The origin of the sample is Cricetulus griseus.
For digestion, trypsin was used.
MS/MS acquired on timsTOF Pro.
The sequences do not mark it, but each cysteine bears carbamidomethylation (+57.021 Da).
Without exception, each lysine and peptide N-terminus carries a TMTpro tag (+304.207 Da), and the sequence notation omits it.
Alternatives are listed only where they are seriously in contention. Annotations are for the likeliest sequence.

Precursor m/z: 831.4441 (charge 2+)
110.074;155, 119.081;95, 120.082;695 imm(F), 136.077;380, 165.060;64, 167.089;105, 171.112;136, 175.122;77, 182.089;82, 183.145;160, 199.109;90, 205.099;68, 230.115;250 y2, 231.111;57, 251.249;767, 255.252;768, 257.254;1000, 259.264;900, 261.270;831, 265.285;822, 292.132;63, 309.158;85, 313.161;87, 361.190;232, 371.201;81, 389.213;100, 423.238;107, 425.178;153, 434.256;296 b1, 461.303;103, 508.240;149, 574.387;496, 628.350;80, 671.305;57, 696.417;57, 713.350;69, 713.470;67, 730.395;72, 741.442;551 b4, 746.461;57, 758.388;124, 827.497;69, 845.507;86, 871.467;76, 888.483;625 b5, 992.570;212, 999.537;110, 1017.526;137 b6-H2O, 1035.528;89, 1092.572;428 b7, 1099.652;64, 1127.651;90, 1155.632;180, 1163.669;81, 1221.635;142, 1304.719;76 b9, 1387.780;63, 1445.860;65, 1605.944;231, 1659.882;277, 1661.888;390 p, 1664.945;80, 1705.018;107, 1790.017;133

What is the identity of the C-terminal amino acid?
Asparagine, N.

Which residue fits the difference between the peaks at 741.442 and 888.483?
Observed 147.041, residue mass 147.035, matched to methionine (M) with oxidation.

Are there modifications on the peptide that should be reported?
Yes, it has oxidation on M5.

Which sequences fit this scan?
EPPLM(ox)FGVLQPN
Assignment confidence: high

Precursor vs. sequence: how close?
Against the calculated m/z of 831.4482, the error is -5.0 ppm.

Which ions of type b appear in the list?
b1, b4, b5, b7 and b9.

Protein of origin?
Adipocyte plasma membrane-associated protein (Apmap, G3H6Z8), residues 73 to 84.

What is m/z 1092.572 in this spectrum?
m/z 1092.572, ion b7, the first 7 residues (EPPLMFG), charge 1+.